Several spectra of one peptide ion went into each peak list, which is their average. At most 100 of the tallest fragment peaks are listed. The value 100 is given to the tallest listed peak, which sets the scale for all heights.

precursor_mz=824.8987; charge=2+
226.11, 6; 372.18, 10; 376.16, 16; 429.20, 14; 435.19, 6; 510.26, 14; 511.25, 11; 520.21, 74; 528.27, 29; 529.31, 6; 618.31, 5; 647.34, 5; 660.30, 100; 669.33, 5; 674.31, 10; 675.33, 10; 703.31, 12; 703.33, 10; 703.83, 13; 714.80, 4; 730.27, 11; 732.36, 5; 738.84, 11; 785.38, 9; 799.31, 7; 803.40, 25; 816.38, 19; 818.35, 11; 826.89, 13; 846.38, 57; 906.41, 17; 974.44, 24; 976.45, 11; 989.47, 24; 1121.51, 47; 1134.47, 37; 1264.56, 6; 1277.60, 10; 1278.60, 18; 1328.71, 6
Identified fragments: y3 (435.19) | y6 (660.30) | y7 (846.38) | y8 (974.44) | y9 (1121.51) | y11 (1277.60) | y12++ (703.33) | y13++ (738.84) | b4 (372.18) | b5 (429.20) | b6 (528.27) | b7 (675.33) | b8 (803.40) | b9 (989.47) | b3-H2O (226.11) | b6-H2O (510.26) | b6-NH3 (511.25) | b8-H2O (785.38) | a7 (647.34) | p-NH3++ (816.38) | y12++ M+1 (703.83)
Ranked matches: {"ATAQGVFQWPAGMER": "99%"}
Calculated mass: 1647.7828 Da; Backbone bonds with an ion: 9 of 14; Residues whose order the peaks leave open: A1-T2, P10-G12, M13-R15

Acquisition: The sample material stems from Zea mays. Fragmentation: CID.